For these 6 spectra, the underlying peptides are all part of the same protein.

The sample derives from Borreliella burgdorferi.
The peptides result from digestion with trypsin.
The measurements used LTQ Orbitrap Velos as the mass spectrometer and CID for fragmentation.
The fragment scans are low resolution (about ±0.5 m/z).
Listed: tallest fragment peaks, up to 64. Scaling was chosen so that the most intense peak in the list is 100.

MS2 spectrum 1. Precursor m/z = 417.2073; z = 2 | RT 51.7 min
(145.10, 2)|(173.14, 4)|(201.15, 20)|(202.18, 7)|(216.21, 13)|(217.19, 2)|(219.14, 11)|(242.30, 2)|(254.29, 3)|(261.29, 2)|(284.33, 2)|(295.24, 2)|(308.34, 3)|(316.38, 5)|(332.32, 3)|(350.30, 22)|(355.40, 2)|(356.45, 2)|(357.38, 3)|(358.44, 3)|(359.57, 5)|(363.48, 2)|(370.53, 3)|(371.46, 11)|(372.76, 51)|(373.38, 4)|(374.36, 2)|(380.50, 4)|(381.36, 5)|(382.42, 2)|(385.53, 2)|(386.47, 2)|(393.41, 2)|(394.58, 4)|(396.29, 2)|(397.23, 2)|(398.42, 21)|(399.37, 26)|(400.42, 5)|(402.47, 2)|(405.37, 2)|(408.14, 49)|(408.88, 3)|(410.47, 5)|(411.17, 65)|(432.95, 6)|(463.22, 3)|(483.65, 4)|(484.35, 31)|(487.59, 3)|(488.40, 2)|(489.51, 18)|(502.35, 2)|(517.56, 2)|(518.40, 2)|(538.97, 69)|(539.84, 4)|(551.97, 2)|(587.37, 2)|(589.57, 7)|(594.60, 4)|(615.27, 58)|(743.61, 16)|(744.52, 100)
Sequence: IQEIMEA
Probability correct: 95%
Peak assignments:
(145.10, 2) n/a|(173.14, 4) n/a|(201.15, 20) y2-H2O|(202.18, 7) n/a|(216.21, 13) n/a|(217.19, 2) n/a|(219.14, 11) y2|(242.30, 2) n/a|(254.29, 3) n/a|(261.29, 2) n/a|(284.33, 2) n/a|(295.24, 2) n/a|(308.34, 3) n/a|(316.38, 5) n/a|(332.32, 3) y3-H2O|(350.30, 22) y3|(355.40, 2) n/a|(356.45, 2) n/a|(357.38, 3) n/a|(358.44, 3) n/a|(359.57, 5) n/a|(363.48, 2) n/a|(370.53, 3) n/a|(371.46, 11) b3|(372.76, 51) n/a|(373.38, 4) n/a|(374.36, 2) n/a|(380.50, 4) n/a|(381.36, 5) n/a|(382.42, 2) n/a|(385.53, 2) n/a|(386.47, 2) n/a|(393.41, 2) n/a|(394.58, 4) n/a|(396.29, 2) n/a|(397.23, 2) n/a|(398.42, 21) n/a|(399.37, 26) n/a|(400.42, 5) n/a|(402.47, 2) n/a|(405.37, 2) n/a|(408.14, 49) prec-H2O++|(408.88, 3) n/a|(410.47, 5) n/a|(411.17, 65) n/a|(432.95, 6) n/a|(463.22, 3) y4|(483.65, 4) n/a|(484.35, 31) b4|(487.59, 3) n/a|(488.40, 2) n/a|(489.51, 18) n/a|(502.35, 2) n/a|(517.56, 2) n/a|(518.40, 2) n/a|(538.97, 69) n/a|(539.84, 4) n/a|(551.97, 2) n/a|(587.37, 2) n/a|(589.57, 7) n/a|(594.60, 4) n/a|(615.27, 58) b5|(743.61, 16) n/a|(744.52, 100) b6

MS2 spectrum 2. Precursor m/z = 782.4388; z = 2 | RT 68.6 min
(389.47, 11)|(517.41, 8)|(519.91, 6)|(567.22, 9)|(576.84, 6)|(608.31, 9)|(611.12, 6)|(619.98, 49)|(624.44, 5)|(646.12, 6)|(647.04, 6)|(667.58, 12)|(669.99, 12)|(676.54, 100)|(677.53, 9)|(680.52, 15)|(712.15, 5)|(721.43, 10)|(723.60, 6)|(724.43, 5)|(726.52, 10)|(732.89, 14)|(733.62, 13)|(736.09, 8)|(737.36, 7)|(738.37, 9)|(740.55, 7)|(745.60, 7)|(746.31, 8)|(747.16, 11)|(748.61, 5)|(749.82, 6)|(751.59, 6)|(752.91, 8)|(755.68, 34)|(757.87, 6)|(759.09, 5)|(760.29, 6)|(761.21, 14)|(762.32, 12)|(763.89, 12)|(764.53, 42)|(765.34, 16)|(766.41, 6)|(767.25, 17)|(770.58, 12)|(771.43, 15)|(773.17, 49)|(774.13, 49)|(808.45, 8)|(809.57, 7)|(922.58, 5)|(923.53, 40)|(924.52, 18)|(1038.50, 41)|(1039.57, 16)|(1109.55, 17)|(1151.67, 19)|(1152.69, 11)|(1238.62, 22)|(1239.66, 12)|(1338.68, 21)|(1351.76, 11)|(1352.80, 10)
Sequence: VLLSLDNEYKTLR
Probability correct: 99%
Peak assignments:
(389.47, 11) y3|(517.41, 8) y4|(519.91, 6) y8++|(567.22, 9) n/a|(576.84, 6) n/a|(608.31, 9) n/a|(611.12, 6) n/a|(619.98, 49) y10++|(624.44, 5) b6-NH3|(646.12, 6) n/a|(647.04, 6) n/a|(667.58, 12) y11-H2O++|(669.99, 12) n/a|(676.54, 100) y11++|(677.53, 9) n/a|(680.52, 15) y5|(712.15, 5) n/a|(721.43, 10) n/a|(723.60, 6) n/a|(724.43, 5) n/a|(726.52, 10) n/a|(732.89, 14) y12++|(733.62, 13) n/a|(736.09, 8) n/a|(737.36, 7) b7-H2O|(738.37, 9) b7-NH3|(740.55, 7) n/a|(745.60, 7) n/a|(746.31, 8) n/a|(747.16, 11) n/a|(748.61, 5) n/a|(749.82, 6) n/a|(751.59, 6) n/a|(752.91, 8) n/a|(755.68, 34) b7|(757.87, 6) n/a|(759.09, 5) n/a|(760.29, 6) n/a|(761.21, 14) n/a|(762.32, 12) n/a|(763.89, 12) n/a|(764.53, 42) n/a|(765.34, 16) n/a|(766.41, 6) n/a|(767.25, 17) n/a|(770.58, 12) n/a|(771.43, 15) n/a|(773.17, 49) prec-H2O++|(774.13, 49) n/a|(808.45, 8) n/a|(809.57, 7) n/a|(922.58, 5) n/a|(923.53, 40) y7|(924.52, 18) y7 isotope|(1038.50, 41) y8|(1039.57, 16) y8 isotope|(1109.55, 17) n/a|(1151.67, 19) y9|(1152.69, 11) y9 isotope|(1238.62, 22) y10|(1239.66, 12) y10 isotope|(1338.68, 21) n/a|(1351.76, 11) y11|(1352.80, 10) y11 isotope

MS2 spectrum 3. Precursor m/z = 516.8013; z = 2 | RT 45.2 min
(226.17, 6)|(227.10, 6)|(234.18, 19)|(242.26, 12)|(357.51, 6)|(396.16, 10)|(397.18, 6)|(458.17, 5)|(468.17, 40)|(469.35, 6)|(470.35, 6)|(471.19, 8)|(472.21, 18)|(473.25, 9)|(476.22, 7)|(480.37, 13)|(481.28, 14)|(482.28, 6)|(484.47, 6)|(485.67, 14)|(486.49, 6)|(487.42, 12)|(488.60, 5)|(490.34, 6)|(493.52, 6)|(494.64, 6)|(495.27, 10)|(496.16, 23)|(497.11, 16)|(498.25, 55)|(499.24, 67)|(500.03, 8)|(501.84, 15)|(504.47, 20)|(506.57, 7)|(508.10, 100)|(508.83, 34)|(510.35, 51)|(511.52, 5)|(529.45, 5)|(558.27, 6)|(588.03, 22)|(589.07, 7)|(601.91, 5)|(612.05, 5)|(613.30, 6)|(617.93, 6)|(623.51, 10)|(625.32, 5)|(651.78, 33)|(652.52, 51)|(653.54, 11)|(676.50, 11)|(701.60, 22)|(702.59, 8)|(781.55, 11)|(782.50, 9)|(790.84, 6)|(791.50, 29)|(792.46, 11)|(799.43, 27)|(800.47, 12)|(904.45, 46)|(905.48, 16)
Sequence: KIDSILESK
Probability correct: 98%
Peak assignments:
(226.17, 6) n/a|(227.10, 6) n/a|(234.18, 19) y2|(242.26, 12) b2|(357.51, 6) n/a|(396.16, 10) y7++|(397.18, 6) n/a|(458.17, 5) y4-H2O|(468.17, 40) n/a|(469.35, 6) n/a|(470.35, 6) n/a|(471.19, 8) n/a|(472.21, 18) n/a|(473.25, 9) n/a|(476.22, 7) y4|(480.37, 13) n/a|(481.28, 14) n/a|(482.28, 6) n/a|(484.47, 6) n/a|(485.67, 14) n/a|(486.49, 6) n/a|(487.42, 12) n/a|(488.60, 5) n/a|(490.34, 6) n/a|(493.52, 6) n/a|(494.64, 6) n/a|(495.27, 10) n/a|(496.16, 23) n/a|(497.11, 16) n/a|(498.25, 55) n/a|(499.24, 67) n/a|(500.03, 8) n/a|(501.84, 15) n/a|(504.47, 20) n/a|(506.57, 7) n/a|(508.10, 100) prec-H2O++|(508.83, 34) n/a|(510.35, 51) n/a|(511.52, 5) n/a|(529.45, 5) n/a|(558.27, 6) n/a|(588.03, 22) n/a|(589.07, 7) n/a|(601.91, 5) n/a|(612.05, 5) n/a|(613.30, 6) n/a|(617.93, 6) n/a|(623.51, 10) n/a|(625.32, 5) n/a|(651.78, 33) n/a|(652.52, 51) n/a|(653.54, 11) n/a|(676.50, 11) y6|(701.60, 22) n/a|(702.59, 8) n/a|(781.55, 11) b7-H2O|(782.50, 9) n/a|(790.84, 6) n/a|(791.50, 29) y7|(792.46, 11) y7 isotope|(799.43, 27) b7|(800.47, 12) b7 isotope|(904.45, 46) y8|(905.48, 16) y8 isotope

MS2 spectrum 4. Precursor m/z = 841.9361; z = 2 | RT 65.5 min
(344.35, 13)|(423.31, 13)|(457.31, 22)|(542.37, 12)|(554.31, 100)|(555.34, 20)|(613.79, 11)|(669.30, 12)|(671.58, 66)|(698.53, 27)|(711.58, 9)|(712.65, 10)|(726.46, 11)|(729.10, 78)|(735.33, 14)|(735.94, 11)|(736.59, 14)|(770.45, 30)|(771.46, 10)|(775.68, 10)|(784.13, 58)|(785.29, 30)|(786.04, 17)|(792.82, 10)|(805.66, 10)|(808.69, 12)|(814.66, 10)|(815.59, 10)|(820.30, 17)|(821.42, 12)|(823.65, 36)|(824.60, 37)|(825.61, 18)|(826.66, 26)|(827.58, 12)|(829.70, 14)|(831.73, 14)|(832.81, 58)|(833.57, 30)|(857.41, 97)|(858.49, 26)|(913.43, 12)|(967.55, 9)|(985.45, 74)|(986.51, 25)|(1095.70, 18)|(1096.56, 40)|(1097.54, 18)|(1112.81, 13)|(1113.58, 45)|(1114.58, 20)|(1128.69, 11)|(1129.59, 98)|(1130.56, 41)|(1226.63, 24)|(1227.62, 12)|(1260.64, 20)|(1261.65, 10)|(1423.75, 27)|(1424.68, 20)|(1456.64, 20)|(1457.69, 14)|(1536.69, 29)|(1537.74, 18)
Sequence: ILDDIQKSTDMYIK
Probability correct: 99%
Peak assignments:
(344.35, 13) n/a|(423.31, 13) y3|(457.31, 22) b4|(542.37, 12) a5|(554.31, 100) y4|(555.34, 20) y4 isotope|(613.79, 11) y10++|(669.30, 12) y5|(671.58, 66) y11++|(698.53, 27) b6|(711.58, 9) n/a|(712.65, 10) n/a|(726.46, 11) n/a|(729.10, 78) y12++|(735.33, 14) n/a|(735.94, 11) n/a|(736.59, 14) n/a|(770.45, 30) y6|(771.46, 10) y6 isotope|(775.68, 10) n/a|(784.13, 58) n/a|(785.29, 30) n/a|(786.04, 17) n/a|(792.82, 10) n/a|(805.66, 10) n/a|(808.69, 12) n/a|(814.66, 10) n/a|(815.59, 10) n/a|(820.30, 17) n/a|(821.42, 12) n/a|(823.65, 36) n/a|(824.60, 37) n/a|(825.61, 18) n/a|(826.66, 26) b7|(827.58, 12) b7 isotope|(829.70, 14) n/a|(831.73, 14) n/a|(832.81, 58) prec-H2O++|(833.57, 30) n/a|(857.41, 97) y7|(858.49, 26) y7 isotope|(913.43, 12) b8|(967.55, 9) y8-H2O|(985.45, 74) y8|(986.51, 25) y8 isotope|(1095.70, 18) n/a|(1096.56, 40) n/a|(1097.54, 18) n/a|(1112.81, 13) n/a|(1113.58, 45) y9|(1114.58, 20) y9 isotope|(1128.69, 11) n/a|(1129.59, 98) b10|(1130.56, 41) b10 isotope|(1226.63, 24) y10|(1227.62, 12) y10 isotope|(1260.64, 20) b11|(1261.65, 10) b11 isotope|(1423.75, 27) b12|(1424.68, 20) b12 isotope|(1456.64, 20) y12|(1457.69, 14) y12 isotope|(1536.69, 29) b13|(1537.74, 18) b13 isotope

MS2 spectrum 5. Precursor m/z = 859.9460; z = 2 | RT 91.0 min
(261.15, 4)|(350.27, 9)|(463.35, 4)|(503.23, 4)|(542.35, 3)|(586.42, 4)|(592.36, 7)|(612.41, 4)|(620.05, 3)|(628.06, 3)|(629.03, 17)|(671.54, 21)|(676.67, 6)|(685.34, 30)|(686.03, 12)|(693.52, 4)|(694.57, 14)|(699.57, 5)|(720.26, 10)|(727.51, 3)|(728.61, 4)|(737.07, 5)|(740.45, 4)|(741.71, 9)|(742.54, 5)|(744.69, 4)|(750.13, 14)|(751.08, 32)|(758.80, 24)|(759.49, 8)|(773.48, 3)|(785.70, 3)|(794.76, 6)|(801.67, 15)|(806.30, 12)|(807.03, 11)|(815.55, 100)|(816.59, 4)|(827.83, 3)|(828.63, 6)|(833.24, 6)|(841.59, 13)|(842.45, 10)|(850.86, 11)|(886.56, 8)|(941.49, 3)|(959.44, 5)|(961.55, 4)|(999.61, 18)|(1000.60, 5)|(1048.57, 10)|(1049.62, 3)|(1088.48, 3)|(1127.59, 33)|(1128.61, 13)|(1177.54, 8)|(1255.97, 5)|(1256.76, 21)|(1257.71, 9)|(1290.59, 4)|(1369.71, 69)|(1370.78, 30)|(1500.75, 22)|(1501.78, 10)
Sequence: IDSILESKIQEIMEA
Probability correct: 99%
Peak assignments:
(261.15, 4) n/a|(350.27, 9) y3|(463.35, 4) y4|(503.23, 4) n/a|(542.35, 3) b5|(586.42, 4) n/a|(592.36, 7) y5|(612.41, 4) n/a|(620.05, 3) n/a|(628.06, 3) n/a|(629.03, 17) b11++|(671.54, 21) b6|(676.67, 6) n/a|(685.34, 30) b12++|(686.03, 12) n/a|(693.52, 4) n/a|(694.57, 14) n/a|(699.57, 5) n/a|(720.26, 10) y6|(727.51, 3) n/a|(728.61, 4) n/a|(737.07, 5) n/a|(740.45, 4) b7-H2O|(741.71, 9) n/a|(742.54, 5) n/a|(744.69, 4) n/a|(750.13, 14) n/a|(751.08, 32) b13++|(758.80, 24) n/a|(759.49, 8) n/a|(773.48, 3) n/a|(785.70, 3) n/a|(794.76, 6) n/a|(801.67, 15) n/a|(806.30, 12) n/a|(807.03, 11) n/a|(815.55, 100) b14++|(816.59, 4) n/a|(827.83, 3) n/a|(828.63, 6) n/a|(833.24, 6) y7|(841.59, 13) n/a|(842.45, 10) n/a|(850.86, 11) prec-H2O++|(886.56, 8) b8|(941.49, 3) n/a|(959.44, 5) n/a|(961.55, 4) y8|(999.61, 18) b9|(1000.60, 5) b9 isotope|(1048.57, 10) y9|(1049.62, 3) y9 isotope|(1088.48, 3) n/a|(1127.59, 33) b10|(1128.61, 13) b10 isotope|(1177.54, 8) y10|(1255.97, 5) n/a|(1256.76, 21) b11|(1257.71, 9) b11 isotope|(1290.59, 4) y11|(1369.71, 69) b12|(1370.78, 30) b12 isotope|(1500.75, 22) b13|(1501.78, 10) b13 isotope

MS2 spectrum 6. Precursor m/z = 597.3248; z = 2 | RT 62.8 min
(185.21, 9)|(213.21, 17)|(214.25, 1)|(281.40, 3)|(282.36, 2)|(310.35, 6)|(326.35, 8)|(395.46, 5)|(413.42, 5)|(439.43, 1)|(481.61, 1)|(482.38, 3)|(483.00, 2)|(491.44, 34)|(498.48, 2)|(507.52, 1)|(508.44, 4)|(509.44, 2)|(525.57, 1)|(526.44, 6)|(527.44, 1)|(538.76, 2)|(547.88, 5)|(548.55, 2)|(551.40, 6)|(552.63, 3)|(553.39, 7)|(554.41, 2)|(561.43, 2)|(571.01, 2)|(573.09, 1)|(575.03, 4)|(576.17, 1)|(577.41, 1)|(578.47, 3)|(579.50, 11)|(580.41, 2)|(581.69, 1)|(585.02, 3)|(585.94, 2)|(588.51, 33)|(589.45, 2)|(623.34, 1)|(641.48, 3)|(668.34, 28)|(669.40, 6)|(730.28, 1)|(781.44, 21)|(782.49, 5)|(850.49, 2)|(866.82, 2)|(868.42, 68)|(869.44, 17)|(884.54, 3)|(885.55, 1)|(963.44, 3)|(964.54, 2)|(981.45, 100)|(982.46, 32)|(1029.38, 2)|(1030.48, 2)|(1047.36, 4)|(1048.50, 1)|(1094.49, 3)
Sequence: VLLSLDNEYK
Probability correct: 99%
Peak assignments:
(185.21, 9) a2|(213.21, 17) b2|(214.25, 1) n/a|(281.40, 3) n/a|(282.36, 2) n/a|(310.35, 6) y2|(326.35, 8) b3|(395.46, 5) b4-H2O|(413.42, 5) b4|(439.43, 1) n/a|(481.61, 1) n/a|(482.38, 3) n/a|(483.00, 2) n/a|(491.44, 34) y8++|(498.48, 2) a5|(507.52, 1) n/a|(508.44, 4) b5-H2O|(509.44, 2) b5-H2O isotope|(525.57, 1) n/a|(526.44, 6) b5|(527.44, 1) b5 isotope|(538.76, 2) n/a|(547.88, 5) y9++|(548.55, 2) n/a|(551.40, 6) n/a|(552.63, 3) n/a|(553.39, 7) y4|(554.41, 2) y4 isotope|(561.43, 2) n/a|(571.01, 2) n/a|(573.09, 1) n/a|(575.03, 4) n/a|(576.17, 1) n/a|(577.41, 1) n/a|(578.47, 3) n/a|(579.50, 11) n/a|(580.41, 2) n/a|(581.69, 1) n/a|(585.02, 3) n/a|(585.94, 2) n/a|(588.51, 33) prec-H2O++|(589.45, 2) n/a|(623.34, 1) n/a|(641.48, 3) b6|(668.34, 28) y5|(669.40, 6) y5 isotope|(730.28, 1) n/a|(781.44, 21) y6|(782.49, 5) y6 isotope|(850.49, 2) n/a|(866.82, 2) n/a|(868.42, 68) y7|(869.44, 17) y7 isotope|(884.54, 3) b8|(885.55, 1) b8 isotope|(963.44, 3) n/a|(964.54, 2) n/a|(981.45, 100) y8|(982.46, 32) y8 isotope|(1029.38, 2) n/a|(1030.48, 2) b9-NH3|(1047.36, 4) n/a|(1048.50, 1) n/a|(1094.49, 3) y9

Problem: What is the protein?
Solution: Ribosome-recycling factor (frr, O51147).

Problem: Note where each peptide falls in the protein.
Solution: VLLSLDNEYK (15-24), VLLSLDNEYKTLR (15-27), ILDDIQKSTDMYIK (155-168), KIDSILESK (169-177), IDSILESKIQEIMEA (170-184), IQEIMEA (178-184).

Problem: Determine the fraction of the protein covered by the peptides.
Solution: They account for 43 of the protein's 184 residues (23%).